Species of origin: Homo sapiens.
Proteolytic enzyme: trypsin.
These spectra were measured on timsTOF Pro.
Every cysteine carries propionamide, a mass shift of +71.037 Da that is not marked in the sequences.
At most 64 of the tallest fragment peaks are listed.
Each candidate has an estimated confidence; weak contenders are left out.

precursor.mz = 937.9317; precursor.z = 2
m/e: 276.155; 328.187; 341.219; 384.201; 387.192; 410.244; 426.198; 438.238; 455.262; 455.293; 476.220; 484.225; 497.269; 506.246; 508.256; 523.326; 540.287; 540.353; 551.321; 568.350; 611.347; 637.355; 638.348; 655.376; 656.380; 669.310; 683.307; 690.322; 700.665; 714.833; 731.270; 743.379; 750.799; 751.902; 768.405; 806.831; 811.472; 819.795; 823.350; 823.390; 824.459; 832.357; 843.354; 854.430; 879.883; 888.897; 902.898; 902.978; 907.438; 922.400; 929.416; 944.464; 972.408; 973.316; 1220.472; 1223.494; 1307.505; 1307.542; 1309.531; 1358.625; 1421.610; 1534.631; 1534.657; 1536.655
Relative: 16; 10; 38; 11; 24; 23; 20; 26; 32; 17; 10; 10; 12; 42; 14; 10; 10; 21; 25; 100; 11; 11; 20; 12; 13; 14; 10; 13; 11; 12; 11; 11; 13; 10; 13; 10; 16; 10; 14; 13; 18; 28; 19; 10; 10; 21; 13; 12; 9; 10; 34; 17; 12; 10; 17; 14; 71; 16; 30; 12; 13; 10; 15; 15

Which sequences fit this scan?
VLQNLSTM[Oxidation]ECYTEEK
Conf.: secure
Alternative assignments: none in contention

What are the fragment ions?
276.155 → y2+
341.219 → b3+
387.192 → y3-H2O+
438.238 → b4-NH3+
455.262 → b4+
506.246 → y4+
540.353 → a5+
551.321 → b5-NH3+
568.350 → b5+
638.348 → b6-NH3+
655.376 → b6+
669.310 → y5+
843.354 → y6+
879.883 → y14-NH3++
929.416 → prec-NH3++
972.408 → y7+
1220.472 → y9+
1307.505 → y10+
1534.631 → y12+